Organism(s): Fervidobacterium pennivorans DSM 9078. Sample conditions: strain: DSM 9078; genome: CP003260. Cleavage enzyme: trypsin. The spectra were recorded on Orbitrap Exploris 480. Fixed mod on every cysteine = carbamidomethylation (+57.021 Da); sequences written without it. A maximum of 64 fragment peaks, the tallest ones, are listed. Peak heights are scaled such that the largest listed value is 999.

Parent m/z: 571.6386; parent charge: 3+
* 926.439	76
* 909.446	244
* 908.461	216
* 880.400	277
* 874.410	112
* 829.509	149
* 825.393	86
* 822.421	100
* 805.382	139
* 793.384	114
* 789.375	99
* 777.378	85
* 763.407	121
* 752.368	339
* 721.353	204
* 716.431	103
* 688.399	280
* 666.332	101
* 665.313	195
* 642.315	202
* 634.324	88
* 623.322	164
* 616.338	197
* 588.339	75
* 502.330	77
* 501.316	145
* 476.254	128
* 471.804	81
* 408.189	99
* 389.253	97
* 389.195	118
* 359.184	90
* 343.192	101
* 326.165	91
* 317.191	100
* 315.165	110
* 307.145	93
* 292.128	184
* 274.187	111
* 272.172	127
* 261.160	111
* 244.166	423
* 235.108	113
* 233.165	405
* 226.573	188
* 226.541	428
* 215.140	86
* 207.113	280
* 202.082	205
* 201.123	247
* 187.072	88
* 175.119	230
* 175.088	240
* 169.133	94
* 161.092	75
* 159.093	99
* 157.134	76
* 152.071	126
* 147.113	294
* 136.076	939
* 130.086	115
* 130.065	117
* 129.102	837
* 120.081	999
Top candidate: KFAEFW[+15.9949]TVDAINKK 0.75
Explained peaks:
* 926.439	76 b7
* 909.446	244 unknown
* 908.461	216 unknown
* 880.400	277 unknown
* 874.410	112 unknown
* 829.509	149 unknown
* 825.393	86 b6
* 822.421	100 unknown
* 805.382	139 unknown
* 793.384	114 unknown
* 789.375	99 unknown
* 777.378	85 unknown
* 763.407	121 unknown
* 752.368	339 unknown
* 721.353	204 unknown
* 716.431	103 unknown
* 688.399	280 y6
* 666.332	101 unknown
* 665.313	195 unknown
* 642.315	202 unknown
* 634.324	88 unknown
* 623.322	164 b5
* 616.338	197 unknown
* 588.339	75 unknown
* 502.330	77 y4
* 501.316	145 unknown
* 476.254	128 b4
* 471.804	81 unknown
* 408.189	99 unknown
* 389.253	97 y3
* 389.195	118 unknown
* 359.184	90 unknown
* 343.192	101 unknown
* 326.165	91 unknown
* 317.191	100 unknown
* 315.165	110 unknown
* 307.145	93 unknown
* 292.128	184 unknown
* 274.187	111 unknown
* 272.172	127 unknown
* 261.160	111 unknown
* 244.166	423 unknown
* 235.108	113 unknown
* 233.165	405 unknown
* 226.573	188 unknown
* 226.541	428 unknown
* 215.140	86 unknown
* 207.113	280 unknown
* 202.082	205 unknown
* 201.123	247 unknown
* 187.072	88 unknown
* 175.119	230 unknown
* 175.088	240 unknown
* 169.133	94 unknown
* 161.092	75 unknown
* 159.093	99 W immonium
* 157.134	76 unknown
* 152.071	126 unknown
* 147.113	294 y1
* 136.076	939 unknown
* 130.086	115 y1-NH3
* 130.065	117 unknown
* 129.102	837 y1-H2O
* 120.081	999 F immonium